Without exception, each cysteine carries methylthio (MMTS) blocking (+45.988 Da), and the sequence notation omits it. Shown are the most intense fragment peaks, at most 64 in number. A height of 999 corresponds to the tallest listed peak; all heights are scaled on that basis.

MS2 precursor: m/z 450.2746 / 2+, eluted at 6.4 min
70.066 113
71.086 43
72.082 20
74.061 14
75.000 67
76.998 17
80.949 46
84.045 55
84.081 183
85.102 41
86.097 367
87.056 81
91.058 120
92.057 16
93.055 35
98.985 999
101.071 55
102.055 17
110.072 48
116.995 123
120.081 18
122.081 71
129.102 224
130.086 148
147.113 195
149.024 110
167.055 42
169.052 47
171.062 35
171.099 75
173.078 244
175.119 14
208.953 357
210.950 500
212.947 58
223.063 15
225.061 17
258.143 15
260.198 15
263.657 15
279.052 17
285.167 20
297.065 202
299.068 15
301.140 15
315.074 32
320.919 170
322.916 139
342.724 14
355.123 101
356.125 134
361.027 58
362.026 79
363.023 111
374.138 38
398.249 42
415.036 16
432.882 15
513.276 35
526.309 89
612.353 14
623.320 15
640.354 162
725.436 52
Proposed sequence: RQIQNIK
Reliability: 99%
PTMs: none | Elemental formula: C38H70N14O11 | Precursor mass error: -0.2 ppm | Matched intensity: 27% | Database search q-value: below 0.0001 | From protein: REST corepressor 1 (RCOR1, Q9UKL0) | Organism: Homo sapiens | Observed mass: 898.535 Da | Order taken from the database: R1-Q2
Assigned peaks:
ion	m/z
Q-NH3 immonium	84.045
K-NH3 immonium	84.081
L/I immonium	86.097
N immonium	87.056
Q immonium	101.071
y1-H2O	129.102
y1-NH3	130.086
y1	147.113
y2	260.198
b4 2+	263.657
b2	285.167
b3	398.249
b4	526.309
a5	612.353
b5-NH3	623.320
b5	640.354

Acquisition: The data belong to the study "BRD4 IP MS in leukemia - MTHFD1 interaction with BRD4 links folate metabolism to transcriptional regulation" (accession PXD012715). The biological material was derived from Homo sapiens. Recorded for this sample: material: nuclear extract of leukemia cells; extract: BRD4 immunopurification, on-bead digest. Protease: trypsin. Spectra from Q Exactive, fragmentation method HCD.